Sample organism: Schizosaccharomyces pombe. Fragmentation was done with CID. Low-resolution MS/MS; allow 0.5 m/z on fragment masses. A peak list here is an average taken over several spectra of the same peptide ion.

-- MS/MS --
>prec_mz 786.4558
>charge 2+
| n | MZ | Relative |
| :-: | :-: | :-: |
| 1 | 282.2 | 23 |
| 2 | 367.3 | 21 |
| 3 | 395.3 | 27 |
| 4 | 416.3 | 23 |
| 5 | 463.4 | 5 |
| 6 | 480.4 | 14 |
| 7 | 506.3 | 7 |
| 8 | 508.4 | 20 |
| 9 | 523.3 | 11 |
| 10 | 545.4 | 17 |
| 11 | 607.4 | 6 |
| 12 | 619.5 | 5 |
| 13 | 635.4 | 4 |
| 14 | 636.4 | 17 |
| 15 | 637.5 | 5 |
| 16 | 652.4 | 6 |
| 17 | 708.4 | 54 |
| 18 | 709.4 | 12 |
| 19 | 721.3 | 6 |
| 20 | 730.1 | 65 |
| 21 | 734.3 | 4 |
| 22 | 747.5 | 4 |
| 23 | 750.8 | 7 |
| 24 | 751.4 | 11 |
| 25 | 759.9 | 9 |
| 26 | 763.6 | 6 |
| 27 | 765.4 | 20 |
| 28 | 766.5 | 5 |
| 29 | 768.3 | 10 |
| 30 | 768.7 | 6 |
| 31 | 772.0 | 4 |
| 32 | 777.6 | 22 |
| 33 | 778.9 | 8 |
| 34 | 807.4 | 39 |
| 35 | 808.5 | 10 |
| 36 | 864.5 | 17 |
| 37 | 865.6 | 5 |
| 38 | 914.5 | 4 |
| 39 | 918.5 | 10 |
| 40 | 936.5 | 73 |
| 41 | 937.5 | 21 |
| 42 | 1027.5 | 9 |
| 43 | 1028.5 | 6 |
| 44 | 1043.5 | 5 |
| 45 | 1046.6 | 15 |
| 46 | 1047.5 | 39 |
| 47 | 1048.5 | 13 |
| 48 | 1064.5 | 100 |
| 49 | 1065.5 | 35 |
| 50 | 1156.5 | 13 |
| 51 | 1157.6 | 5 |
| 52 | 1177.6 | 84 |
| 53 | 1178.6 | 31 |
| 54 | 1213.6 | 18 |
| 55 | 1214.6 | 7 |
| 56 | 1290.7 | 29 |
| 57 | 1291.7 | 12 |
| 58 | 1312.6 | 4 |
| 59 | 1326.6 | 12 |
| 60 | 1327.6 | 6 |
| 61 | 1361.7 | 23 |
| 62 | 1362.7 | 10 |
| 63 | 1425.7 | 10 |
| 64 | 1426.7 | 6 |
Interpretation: LPALLQEVYEGLVK (0.99)
Mods: none; Calculated mass: 1570.8970 Da; Intensity explained: 89%; Bonds covered: 13 of 13
What each peak is:
y4: 416.3
y5: 545.4
y6: 708.4
y7: 807.4
y8: 936.5
y9: 1064.5
y10: 1177.6
y11: 1290.7
y12: 1361.7
y13++: 730.1
b3: 282.2
b4: 395.3
b5: 508.4
b6: 636.4
b7: 765.4
b8: 864.5
b9: 1027.5
b10: 1156.5
b11: 1213.6
b12: 1326.6
b13: 1425.7
y8-H2O: 918.5
y9-H2O: 1046.6
y9-NH3: 1047.5
b6-NH3: 619.5
b7-H2O: 747.5
a4: 367.3
a5: 480.4
prec-H2O++: 777.6
b6 isotope: 637.5
y6 isotope: 709.4
b7 isotope: 766.5
y7 isotope: 808.5
b8 isotope: 865.6
y8 isotope: 937.5
b9 isotope: 1028.5
y9-NH3 isotope: 1048.5
y9 isotope: 1065.5
b10 isotope: 1157.6
y10 isotope: 1178.6
b11 isotope: 1214.6
y11 isotope: 1291.7
b12 isotope: 1327.6
y12 isotope: 1362.7
b13 isotope: 1426.7